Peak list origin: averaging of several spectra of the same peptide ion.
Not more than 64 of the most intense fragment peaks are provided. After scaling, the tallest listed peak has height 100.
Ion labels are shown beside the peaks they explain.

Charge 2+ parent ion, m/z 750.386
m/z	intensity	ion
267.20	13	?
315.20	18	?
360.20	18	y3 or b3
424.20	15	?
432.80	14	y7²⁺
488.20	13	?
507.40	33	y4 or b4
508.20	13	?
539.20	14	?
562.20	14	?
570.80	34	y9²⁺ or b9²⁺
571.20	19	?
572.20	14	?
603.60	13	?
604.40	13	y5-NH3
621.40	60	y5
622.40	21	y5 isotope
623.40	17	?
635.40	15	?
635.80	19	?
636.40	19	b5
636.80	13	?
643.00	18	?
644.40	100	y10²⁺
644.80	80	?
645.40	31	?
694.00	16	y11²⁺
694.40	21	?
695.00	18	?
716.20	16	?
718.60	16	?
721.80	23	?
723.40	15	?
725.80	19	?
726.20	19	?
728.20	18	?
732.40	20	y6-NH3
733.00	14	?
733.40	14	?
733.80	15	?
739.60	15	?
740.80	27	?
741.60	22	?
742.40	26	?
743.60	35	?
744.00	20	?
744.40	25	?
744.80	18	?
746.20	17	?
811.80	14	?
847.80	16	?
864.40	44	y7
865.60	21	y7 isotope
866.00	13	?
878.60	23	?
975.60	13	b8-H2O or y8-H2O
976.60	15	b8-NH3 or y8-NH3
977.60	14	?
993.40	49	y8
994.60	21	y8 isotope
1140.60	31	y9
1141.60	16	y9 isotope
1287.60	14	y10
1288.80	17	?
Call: IVFFEDKNFQGR, 99%
Modified residues: none
Calculated mass: 1498.7569 Da

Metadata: Source species: Danio rerio. Fragmentation = CID. The fragment scans are low resolution (about ±0.5 m/z).